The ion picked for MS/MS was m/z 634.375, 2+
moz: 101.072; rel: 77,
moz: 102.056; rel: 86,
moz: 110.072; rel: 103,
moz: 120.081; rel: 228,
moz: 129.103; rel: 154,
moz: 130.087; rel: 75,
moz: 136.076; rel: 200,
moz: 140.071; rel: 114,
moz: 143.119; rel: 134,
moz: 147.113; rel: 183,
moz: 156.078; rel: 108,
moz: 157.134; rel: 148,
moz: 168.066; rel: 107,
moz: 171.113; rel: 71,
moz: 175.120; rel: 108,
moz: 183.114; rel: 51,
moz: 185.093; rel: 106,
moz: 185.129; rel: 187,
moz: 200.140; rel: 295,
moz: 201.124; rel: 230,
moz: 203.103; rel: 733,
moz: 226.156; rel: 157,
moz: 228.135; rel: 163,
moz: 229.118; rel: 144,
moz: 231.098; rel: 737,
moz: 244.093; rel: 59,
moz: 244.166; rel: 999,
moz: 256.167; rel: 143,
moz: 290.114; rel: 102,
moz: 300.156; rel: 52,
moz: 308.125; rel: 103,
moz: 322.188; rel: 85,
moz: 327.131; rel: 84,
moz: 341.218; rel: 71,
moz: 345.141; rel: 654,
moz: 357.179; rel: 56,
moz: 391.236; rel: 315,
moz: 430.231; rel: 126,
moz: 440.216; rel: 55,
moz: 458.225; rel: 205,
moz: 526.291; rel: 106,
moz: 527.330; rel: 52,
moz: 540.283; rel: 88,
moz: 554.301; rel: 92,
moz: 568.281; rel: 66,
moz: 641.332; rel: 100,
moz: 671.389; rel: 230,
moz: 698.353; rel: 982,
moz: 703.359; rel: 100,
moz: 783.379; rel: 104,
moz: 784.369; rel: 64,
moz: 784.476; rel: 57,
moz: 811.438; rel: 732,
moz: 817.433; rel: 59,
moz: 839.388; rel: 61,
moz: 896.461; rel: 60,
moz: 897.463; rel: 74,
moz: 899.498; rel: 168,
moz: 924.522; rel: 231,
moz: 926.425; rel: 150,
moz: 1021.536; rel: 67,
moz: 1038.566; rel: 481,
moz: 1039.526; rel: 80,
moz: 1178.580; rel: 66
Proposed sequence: ALALDLGSPAALR
Estimated probability: 90%
Formula: C56H98N16O17 | Intensity explained: 9% | Bond coverage: 7 of 12 | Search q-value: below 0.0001 | Source protein: Rho guanine nucleotide exchange factor 40 (ARHGEF40, Q8TER5) | Species: Homo sapiens
Explained peaks: a2 at 157.134 | y1 at 175.120 | b2 at 185.129 | b3 at 256.167 | y5 at 527.330 | y7 at 671.389 | y8 at 784.476 | y9 at 899.498
Apparently also in the isolation window: TENLLGSYFPK, charge 2, m/z 634.83; its peaks: y1 at 147.113 | b2 at 231.098 | y2 at 244.166 | b3 at 345.141 | y3 at 391.236 | b4 at 458.225 | y4 at 554.301 | y5 at 641.332 | y6 at 698.353 | y7 at 811.438 | y8 at 924.522 | y9 at 1038.566

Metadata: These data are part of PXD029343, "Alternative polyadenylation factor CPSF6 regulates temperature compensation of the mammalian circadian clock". Origin (species): Homo sapiens. Sample conditions: strain: U-2 OS; material: cells. The peptides come from proteins digested with trypsin. Mass spectrometer: Q Exactive HF. Fragmentation method: HCD.